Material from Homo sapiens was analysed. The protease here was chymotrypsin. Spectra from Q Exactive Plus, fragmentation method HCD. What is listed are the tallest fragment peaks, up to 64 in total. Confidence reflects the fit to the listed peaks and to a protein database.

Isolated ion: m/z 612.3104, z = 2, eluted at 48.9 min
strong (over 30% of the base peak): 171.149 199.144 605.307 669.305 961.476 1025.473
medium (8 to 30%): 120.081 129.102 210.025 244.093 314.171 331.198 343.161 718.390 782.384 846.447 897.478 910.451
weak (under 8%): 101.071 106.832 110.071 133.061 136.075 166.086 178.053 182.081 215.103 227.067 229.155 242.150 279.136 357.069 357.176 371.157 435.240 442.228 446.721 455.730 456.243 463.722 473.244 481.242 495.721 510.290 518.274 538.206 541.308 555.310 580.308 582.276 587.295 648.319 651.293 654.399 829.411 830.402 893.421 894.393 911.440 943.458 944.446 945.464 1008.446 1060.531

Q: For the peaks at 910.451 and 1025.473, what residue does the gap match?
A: Gap 115.022: aspartate (D), residue mass 115.027.

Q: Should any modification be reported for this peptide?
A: Yes, as follows: oxidation on M7 and oxidation on M9.

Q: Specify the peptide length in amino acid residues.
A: Its length is 10 residues.

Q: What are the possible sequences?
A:
1) VVDQLSM[+15.9949]RM[+15.9949]L [99%]

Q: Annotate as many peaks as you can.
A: Q immonium (101.071); a2 (171.149); b2 (199.144); int. VD (215.103); int. QL (242.150); int. DQ (244.093); y2 (279.136); b3 (314.171); int. VDQ (343.161); int. DQL (357.176); y3 (435.240); b4 (442.228); y7-H2O++ (446.721); y7++ (455.730); int. VDQL (456.243); b8++ (473.244); y4-CH4SO (518.274); b5 (555.310); precursor-CH4SO++ (580.308); y4 (582.276); y5-CH4SO (605.307); y5-H2O (651.293); y5 (669.305); y6-CH4SO (718.390); y6 (782.384); y7-CH4SO (846.447); y7-NH3 (893.421); y7 (910.451); b8 (945.464); y8-CH4SO (961.476); y8-NH3 (1008.446); y8 (1025.473)